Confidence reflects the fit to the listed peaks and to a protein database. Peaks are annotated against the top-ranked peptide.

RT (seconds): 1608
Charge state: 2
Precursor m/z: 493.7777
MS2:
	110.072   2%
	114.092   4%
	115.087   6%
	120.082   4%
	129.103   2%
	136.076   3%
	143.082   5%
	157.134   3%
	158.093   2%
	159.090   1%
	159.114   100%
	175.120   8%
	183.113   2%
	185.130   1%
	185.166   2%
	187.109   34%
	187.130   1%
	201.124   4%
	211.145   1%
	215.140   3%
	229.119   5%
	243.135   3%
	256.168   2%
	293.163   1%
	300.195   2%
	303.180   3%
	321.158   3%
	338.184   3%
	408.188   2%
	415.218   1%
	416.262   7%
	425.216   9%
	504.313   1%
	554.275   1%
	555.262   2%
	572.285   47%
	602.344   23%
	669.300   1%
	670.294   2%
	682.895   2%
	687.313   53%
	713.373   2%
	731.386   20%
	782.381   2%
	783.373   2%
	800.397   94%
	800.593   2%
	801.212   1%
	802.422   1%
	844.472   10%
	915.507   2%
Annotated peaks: {"602.344": "y4", "731.386": "y5", "844.472": "y6", "175.120": "y1", "416.262": "y3", "115.087": "a2", "143.082": "b2", "303.180": "y2", "256.168": "b3", "915.507": "y7", "713.373": "y5-18", "158.093": "y1-17", "293.163": "y4-17^2", "159.090": "imm(W)"}
Match: AALEWLQR 99%
Modified residues: none
Molecular formula: C45H71N13O12
Calculated mass: 985.5345 Da
Precursor error: +6.4 ppm
Explained intensity: 19%
Bonds covered: 7 of 7
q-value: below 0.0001
Observed mass: 985.541 Da
Residues the ladder does not order: none
Probably mixed in: SVLDFSYR/2 at m/z 493.75, with b2 187.109, b3 300.195, y2 338.184, b4 415.218, y3 425.216, y4 572.285, y5 687.313, y6 800.397

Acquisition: The sample originates from Acididesulfobacillus acetoxydans. The sample: strain: DSM 29876; material: cells; medium: anoxic basal medium with glycerol and yeast extract; time: mid-exponential phase; treatment: nitrate as electron acceptor (20 mM nitrate). enzyme=trypsin. The mass spectrometer used was Orbitrap Exploris 480, with HCD as the fragmentation method.